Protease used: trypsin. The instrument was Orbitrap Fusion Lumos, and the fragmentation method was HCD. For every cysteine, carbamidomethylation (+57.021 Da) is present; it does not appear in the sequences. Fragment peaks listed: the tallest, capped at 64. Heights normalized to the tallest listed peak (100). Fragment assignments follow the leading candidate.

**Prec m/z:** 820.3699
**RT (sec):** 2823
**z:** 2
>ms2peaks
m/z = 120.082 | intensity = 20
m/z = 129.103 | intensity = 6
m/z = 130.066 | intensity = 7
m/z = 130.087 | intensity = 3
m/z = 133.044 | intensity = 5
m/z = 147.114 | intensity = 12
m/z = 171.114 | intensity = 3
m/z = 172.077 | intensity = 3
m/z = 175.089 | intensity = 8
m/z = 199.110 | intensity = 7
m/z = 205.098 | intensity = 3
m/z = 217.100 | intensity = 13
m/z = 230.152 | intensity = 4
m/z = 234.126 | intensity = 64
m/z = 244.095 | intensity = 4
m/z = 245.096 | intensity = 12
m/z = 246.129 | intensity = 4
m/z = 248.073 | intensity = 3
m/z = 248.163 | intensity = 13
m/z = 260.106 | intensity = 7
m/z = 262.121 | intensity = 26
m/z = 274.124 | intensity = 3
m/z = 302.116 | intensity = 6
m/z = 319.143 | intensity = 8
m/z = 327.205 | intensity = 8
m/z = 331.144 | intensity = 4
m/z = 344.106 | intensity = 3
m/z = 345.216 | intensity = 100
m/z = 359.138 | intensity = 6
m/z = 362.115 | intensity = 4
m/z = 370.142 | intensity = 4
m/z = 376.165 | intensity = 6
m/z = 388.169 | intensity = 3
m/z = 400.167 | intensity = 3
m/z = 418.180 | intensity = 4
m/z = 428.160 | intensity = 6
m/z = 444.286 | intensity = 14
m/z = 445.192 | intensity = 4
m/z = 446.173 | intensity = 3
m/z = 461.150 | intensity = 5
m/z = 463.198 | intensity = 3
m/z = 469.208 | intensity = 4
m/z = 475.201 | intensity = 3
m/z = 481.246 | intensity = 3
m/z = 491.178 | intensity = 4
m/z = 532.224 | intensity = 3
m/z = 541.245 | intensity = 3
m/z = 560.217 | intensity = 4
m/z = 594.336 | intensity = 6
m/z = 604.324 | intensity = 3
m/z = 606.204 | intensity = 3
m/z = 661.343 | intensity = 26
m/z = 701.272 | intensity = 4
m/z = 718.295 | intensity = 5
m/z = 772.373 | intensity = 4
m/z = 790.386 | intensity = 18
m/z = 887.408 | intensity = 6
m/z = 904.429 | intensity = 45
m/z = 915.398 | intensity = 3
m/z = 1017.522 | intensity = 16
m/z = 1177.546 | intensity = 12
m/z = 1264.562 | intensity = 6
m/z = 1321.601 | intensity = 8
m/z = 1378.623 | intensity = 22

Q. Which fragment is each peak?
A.
mz,ion
147.114,y1
248.163,y2
345.216,y3
444.286,y4
604.324,y5
661.343,y6
790.386,y7
904.429,y8
1017.522,y9
1177.546,y10
1321.601,y12
1378.623,y13
262.121,b2
319.143,b3
376.165,b4
463.198,b5
129.103,y1-H2O
130.087,y1-NH3
230.152,y2-H2O
327.205,y3-H2O
772.373,y7-H2O
887.408,y8-NH3
245.096,b2-NH3
302.116,b3-NH3
359.138,b4-NH3
445.192,b5-H2O
446.173,b5-NH3
606.204,b6-NH3
234.126,a2
171.114,int(PT-CO)
199.110,int(PT)
205.098,int(FG)
244.095,int(NE)
246.129,int(CI-CO)
248.073,int(SC)
274.124,int(CI)
362.115,int(GGSC)
388.169,int(CIN)
418.180,int(GSCI)
461.150,int(NEGC)
475.201,int(SCIN)
120.082,imm. F
133.044,imm. C(cam)

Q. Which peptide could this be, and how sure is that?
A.
1. NFGGSCINEGCVPTK | confident

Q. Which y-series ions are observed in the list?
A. y1, y2, y3, y4, y5, y6, y7, y8, y9, y10, y12 and y13.

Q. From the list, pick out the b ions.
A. b2, b3, b4 and b5.

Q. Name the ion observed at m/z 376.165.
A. m/z 376.165 is identified as b4, representing the first 4 residues (NFGG), charge 1+.

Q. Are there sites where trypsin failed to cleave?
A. No missed sites.